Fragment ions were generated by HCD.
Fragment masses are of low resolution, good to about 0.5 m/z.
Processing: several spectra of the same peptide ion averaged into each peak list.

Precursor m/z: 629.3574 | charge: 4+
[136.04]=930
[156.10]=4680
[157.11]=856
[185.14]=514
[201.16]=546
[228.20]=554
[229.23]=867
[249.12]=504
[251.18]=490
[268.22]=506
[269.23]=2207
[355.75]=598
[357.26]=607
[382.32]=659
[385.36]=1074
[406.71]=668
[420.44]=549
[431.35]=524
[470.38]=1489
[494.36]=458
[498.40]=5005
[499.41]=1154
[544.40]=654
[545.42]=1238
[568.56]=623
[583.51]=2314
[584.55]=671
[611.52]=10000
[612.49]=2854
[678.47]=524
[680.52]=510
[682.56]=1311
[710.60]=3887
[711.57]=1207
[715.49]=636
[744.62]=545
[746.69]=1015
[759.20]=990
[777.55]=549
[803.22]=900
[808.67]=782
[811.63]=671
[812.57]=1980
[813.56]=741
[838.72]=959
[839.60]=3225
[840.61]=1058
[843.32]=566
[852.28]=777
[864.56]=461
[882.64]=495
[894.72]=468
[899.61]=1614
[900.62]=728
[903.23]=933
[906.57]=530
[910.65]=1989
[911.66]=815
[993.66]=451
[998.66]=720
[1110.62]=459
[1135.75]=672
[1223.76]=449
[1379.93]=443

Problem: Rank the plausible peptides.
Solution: REVILVEALNLEHVSPGIYILH (0.99)

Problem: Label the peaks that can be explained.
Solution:
mz,ion
136.04,imm Y
156.10,y1
251.18,y2-H2O
268.22,b2-H2O
269.23,y2
355.75,b6++
357.26,a3
382.32,y3
385.36,b3
420.44,b7++
470.38,a4
498.40,b4
499.41,b4 isotope
545.42,y4
583.51,a5
611.52,b5
612.49,b5 isotope
680.52,y12-H2O++
682.56,a6
710.60,b6
711.57,b6 isotope
715.49,y6
746.69,y13++
759.20,b13++
803.22,y14++
808.67,b14++
811.63,a7
812.57,y7
813.56,y7 isotope
838.72,y15++
839.60,b7
840.61,b7 isotope
852.28,b15++
899.61,y8
903.23,y16++
910.65,b8
911.66,b8 isotope
998.66,y9
1135.75,y10
1379.93,b12

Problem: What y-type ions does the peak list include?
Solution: y1, y2, y3, y4, y6, y7, y8, y9, y10, y13, y14, y15 and y16.